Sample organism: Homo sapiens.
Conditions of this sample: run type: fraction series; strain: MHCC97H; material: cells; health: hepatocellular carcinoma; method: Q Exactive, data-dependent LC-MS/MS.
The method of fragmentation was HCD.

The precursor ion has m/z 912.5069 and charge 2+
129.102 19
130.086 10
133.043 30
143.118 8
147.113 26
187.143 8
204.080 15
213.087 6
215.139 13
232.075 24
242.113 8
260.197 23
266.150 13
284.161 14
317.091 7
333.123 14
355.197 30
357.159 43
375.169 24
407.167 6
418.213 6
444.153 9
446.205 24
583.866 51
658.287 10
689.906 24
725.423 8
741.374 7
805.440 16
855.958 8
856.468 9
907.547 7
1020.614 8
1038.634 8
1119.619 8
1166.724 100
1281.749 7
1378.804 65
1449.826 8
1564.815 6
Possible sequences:
* LTC(cam)APDPSTVRPVAVLK, 0.99
Modified residues: carbamidomethylation on C3
Calculated monoisotopic mass: 1822.9975 Da
Error: +1.0 ppm
Share of listed intensity explained: 81%
Measured neutral mass: 1822.999 Da
Fragment annotation:
y1	147.113
y2	260.197
y11	1166.724
y11^2+	583.866
y12	1281.749
y13	1378.804
y13^2+	689.906
y14^2+	725.423
y15^2+	805.440
y16^2+	855.958
b2	215.139
b3	375.169
b4	446.205
b6	658.287
b15	1564.815
y1-H2O	129.102
y1-NH3	130.086
b3-H2O	357.159
a2	187.143
a4	418.213
internal-C(cam)A-CO	204.080
internal-PD	213.087
internal-C(cam)A	232.075
internal-TC(cam)A	333.123
internal-C(cam)APD	444.153
C(cam) immonium	133.043